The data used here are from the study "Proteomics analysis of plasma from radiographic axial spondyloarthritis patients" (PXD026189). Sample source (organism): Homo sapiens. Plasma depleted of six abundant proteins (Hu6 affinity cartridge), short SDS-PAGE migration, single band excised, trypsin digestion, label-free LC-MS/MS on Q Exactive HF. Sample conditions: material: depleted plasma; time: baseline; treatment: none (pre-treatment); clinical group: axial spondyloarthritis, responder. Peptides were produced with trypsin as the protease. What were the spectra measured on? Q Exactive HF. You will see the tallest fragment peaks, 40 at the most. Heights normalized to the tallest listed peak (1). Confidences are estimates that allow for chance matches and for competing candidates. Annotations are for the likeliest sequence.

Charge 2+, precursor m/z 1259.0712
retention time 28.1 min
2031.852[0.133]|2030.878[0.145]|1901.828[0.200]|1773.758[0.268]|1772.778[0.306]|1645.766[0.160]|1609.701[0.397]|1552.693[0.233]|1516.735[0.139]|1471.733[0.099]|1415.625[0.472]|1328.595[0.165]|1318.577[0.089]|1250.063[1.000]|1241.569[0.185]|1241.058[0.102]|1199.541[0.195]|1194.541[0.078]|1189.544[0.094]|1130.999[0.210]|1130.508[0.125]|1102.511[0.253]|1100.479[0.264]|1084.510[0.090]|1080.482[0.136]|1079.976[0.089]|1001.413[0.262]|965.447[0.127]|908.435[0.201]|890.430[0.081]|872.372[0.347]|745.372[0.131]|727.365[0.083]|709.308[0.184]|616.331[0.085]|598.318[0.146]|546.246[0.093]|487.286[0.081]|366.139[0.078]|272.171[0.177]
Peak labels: 1250.063 -> p-H2O++, 1415.625 -> y11, 1609.701 -> y13, 872.372 -> y6, 1772.778 -> y14, 1100.479 -> y8, 1001.413 -> y7, 1102.511 -> b9, 1552.693 -> y12, 908.435 -> b7, 1901.828 -> y15, 1199.541 -> y9, 709.308 -> y5, 272.171 -> y2, 1328.595 -> y10, 1645.766 -> b14, 598.318 -> b5-H2O, 2030.878 -> y16, 1516.735 -> b13, 1080.482 -> y17++ 13C, 745.372 -> b6, 965.447 -> b8, 1130.508 -> y18++, 1189.544 -> b10, 546.246 -> y4, 1084.510 -> b9-H2O, 1318.577 -> b11, 1079.976 -> y17++, 616.331 -> b5, 727.365 -> b6-H2O, 890.430 -> b7-H2O, 487.286 -> b4, 1194.541 -> y19++
Rank 1: EKTKEEYGHSEVVEYYC(+57.02)NPR
Probability correct: 99%
Runners-up: none found
Mass error: +0.0 ppm
Organism: Homo sapiens